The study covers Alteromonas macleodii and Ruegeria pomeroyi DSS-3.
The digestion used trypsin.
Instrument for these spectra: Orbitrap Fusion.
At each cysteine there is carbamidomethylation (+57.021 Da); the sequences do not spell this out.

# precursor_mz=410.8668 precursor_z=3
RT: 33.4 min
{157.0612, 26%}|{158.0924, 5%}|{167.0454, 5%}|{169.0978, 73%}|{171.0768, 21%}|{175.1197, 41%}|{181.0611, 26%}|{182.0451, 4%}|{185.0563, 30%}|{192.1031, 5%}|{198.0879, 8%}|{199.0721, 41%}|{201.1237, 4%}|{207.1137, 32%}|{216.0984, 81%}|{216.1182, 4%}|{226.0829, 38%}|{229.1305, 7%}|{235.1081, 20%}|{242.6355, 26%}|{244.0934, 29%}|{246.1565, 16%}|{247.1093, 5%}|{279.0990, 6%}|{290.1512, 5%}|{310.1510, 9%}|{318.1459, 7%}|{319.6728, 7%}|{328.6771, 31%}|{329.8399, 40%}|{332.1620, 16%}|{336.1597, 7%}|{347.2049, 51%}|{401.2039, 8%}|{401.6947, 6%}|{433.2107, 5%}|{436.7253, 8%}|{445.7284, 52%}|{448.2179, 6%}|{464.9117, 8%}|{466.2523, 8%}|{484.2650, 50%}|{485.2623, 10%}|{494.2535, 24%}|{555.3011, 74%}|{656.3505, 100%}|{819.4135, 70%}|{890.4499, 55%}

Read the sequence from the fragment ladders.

The precursor at m/z 410.8668 with charge 3+ has a neutral mass of 1229.579 Da.

From the C-terminus, the y series, with water plus one proton (19.018) as its origin:
y1 175.1197: +156.1019 = R
y2 246.1565: +71.0368 = A
y3 347.2049: +101.0484 = T
y4 484.2650: +137.0601 = H
y5 555.3011: +71.0361 = A
y6 656.3505: +101.0494 = T
y7 819.4135: +163.0630 = Y
y8 890.4499: +71.0364 = A
From the final y ion to the whole peptide (MH+): 340.14 = a stretch that the mass alone does not identify

Sequence with mass gaps: (340.14 Da)AYTAHTAR.

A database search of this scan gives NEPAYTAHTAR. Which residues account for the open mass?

The gap of 340.14 is NEP, calculated 340.138.
Its calculated mass is 1229.579 Da, and the precursor gives 1229.579.

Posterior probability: 99%
Marked peaks: y1-NH3 = 158.0924; PA internal = 169.0978; y1 = 175.1197; AY-CO internal = 207.1137; a2 = 216.0984; b2-H2O = 226.0829; y2-NH3 = 229.1305; AY internal = 235.1081; y4²⁺ = 242.6355; b2 = 244.0934; y2 = 246.1565; TAH internal = 310.1510; y6-H2O²⁺ = 319.6728; y6²⁺ = 328.6771; y9³⁺ = 329.8399; PAY internal = 332.1620; y3 = 347.2049; y7-H2O²⁺ = 401.2039; y7-NH3²⁺ = 401.6947; PAYT internal = 433.2107; y8-H2O²⁺ = 436.7253; y8²⁺ = 445.7284; y4-H2O = 466.2523; y4 = 484.2650; y9²⁺ = 494.2535; y5 = 555.3011; y6 = 656.3505; y7 = 819.4135; y8 = 890.4499